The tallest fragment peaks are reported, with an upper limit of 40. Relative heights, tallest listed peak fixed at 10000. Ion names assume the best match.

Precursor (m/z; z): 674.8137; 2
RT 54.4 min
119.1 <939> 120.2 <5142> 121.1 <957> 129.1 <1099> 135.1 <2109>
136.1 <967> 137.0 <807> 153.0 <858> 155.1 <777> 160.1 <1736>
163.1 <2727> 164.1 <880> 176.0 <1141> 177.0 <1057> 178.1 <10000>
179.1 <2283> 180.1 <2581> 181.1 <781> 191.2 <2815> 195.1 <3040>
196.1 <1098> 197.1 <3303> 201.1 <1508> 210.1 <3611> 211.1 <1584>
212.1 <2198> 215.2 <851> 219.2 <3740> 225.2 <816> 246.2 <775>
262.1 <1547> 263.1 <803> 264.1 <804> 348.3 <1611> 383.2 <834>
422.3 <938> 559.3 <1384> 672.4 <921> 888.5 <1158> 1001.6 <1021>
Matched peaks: 129.1 (y1-H2O+) | 191.2 (a2+) | 201.1 (b2-H2O+) | 219.2 (b2+) | 262.1 (y2+) | 348.3 (b3+) | 422.3 (y3+) | 559.3 (y4+) | 672.4 (y5+) | 888.5 (y7+) | 1001.6 (y8+)
Best match: FAELSELHC[+57.0215]DK
ID confidence: 99%
Modified residues: carbamidomethylation on C9
Molecular formula: C58H89N15O20S
Error: -0.0 ppm
Explained intensity: 24%
Bonds covered: 7 of 10
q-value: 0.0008
Precursor neutral mass: 1347.613 Da
Specificity: one end was not made by the enzyme

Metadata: The proteins had been digested by trypsin. Fragmentation = HCD. The fragment scans are low resolution (about ±0.5 m/z).